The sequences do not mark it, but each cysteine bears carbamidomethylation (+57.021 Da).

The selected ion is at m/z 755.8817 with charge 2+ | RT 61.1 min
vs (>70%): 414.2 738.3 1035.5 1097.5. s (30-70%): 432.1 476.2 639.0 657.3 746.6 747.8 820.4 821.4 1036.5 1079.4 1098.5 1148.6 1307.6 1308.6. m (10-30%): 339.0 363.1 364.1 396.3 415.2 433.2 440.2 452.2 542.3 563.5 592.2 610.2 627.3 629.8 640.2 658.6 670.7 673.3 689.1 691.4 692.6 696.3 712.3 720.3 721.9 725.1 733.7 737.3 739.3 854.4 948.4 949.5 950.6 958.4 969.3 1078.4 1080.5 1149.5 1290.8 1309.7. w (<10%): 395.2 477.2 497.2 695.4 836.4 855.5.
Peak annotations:
* 414.2 = y4
* 542.3 = y5
* 657.3 = y6
* 820.4 = y7
* 948.4 = y8
* 1035.5 = y9
* 1148.6 = y10
* 639.0 = y11(2+)
* 720.3 = y12(2+)
* 363.1 = b3
* 476.2 = b4
* 691.4 = b6
* 854.4 = b7
* 969.3 = b8
* 1097.5 = b9
* 1307.6 = b11
* 396.3 = y4-H2O
* 673.3 = b6-H2O
* 836.4 = b7-H2O
* 1079.4 = b9-H2O
* 746.6 = precursor-H2O(2+)
* 747.8 = precursor-NH3(2+)
* 415.2 = y4 M+1
* 477.2 = b4 M+1
* 821.4 = y7 M+1
* 855.5 = b7 M+1
* 949.5 = y8 M+1
* 1036.5 = y9 M+1
* 1080.5 = b9-H2O M+1
* 1098.5 = b9 M+1
* 1149.5 = y10 M+1
* 1308.6 = b11 M+1
Assignment: AYQISQYDQPIGK (secure, 99%)
Mods: none
Molecular formula: C68H103N17O22
Calculated mass: 1509.7464 Da
Mass error: +1.6 ppm
Intensity explained: 67%
Source protein: Aspartyl/glutamyl-tRNA(Asn/Gln) amidotransferase subunit B (gatB, A0A7V9ZA53)
Location: 89-101
Protein's organism: Thermaerobacillus caldiproteolyticus
Observed mass: 1509.749 Da

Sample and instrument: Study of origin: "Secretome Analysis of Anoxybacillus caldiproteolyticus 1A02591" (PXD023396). The analysed material came from Thermaerobacillus caldiproteolyticus. Recorded for this sample: strain: 1A02591; material: culture supernatant (secretome); medium: casein medium (0.3% casein, 0.2% yeast extract, artificial seawater, pH 7.5); time: 12 h growth at 55°C; extract: TCA/acetone precipitated proteins, trypsin digest; genome: JAEILW000000000. enzyme=trypsin. Acquired on LTQ Orbitrap Elite with CID. Fragments were measured at unit resolution, so match them within 0.5 m/z.